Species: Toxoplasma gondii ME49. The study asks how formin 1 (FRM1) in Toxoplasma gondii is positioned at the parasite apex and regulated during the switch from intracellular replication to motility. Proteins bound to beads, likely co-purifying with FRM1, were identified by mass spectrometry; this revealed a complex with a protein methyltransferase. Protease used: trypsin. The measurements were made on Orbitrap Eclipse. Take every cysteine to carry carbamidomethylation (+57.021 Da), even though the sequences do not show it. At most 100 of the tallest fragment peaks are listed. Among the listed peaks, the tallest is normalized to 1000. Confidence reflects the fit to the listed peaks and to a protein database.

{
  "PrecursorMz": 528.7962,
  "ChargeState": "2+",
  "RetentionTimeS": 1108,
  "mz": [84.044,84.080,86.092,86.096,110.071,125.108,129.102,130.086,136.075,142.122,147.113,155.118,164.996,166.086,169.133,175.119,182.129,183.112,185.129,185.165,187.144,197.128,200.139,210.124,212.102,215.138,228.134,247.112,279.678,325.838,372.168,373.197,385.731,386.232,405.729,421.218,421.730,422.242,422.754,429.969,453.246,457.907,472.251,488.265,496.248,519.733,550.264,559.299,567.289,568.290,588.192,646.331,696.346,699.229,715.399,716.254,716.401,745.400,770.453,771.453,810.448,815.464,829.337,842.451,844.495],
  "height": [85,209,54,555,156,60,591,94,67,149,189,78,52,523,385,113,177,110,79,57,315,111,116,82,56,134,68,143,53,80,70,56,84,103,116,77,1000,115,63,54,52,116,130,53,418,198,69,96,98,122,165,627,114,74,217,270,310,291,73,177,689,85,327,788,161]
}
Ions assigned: {"imm(Q-NH3)": 84.044, "imm(K-NH3)": 84.080, "imm(L/I)": 86.096, "imm(H)": 110.071, "y1-H2O": 129.102, "y1-NH3": 130.086, "y1": 147.113, "a2": 187.144, "b2-H2O": 197.128, "b2": 215.138, "internal-SHF": 372.168, "internal-PVSH": 421.218, "y7++": 421.730, "y3": 422.242, "y8++": 472.251, "y4": 559.299, "internal-PVSHF": 568.290, "y5": 646.331, "internal-PVSHFQ": 696.346, "y6": 745.400, "y7": 842.451}
Match: LTPVSHFQK
Confidence: 99%
Competing matches: none in contention
PTMs: none | Molecular formula: C49H77N13O13 | Backbone bonds with an ion: 7 of 8 | Species: Toxoplasma gondii | Neutral mass: 1055.578 Da | Order not fixed by the main ion series: F7-Q8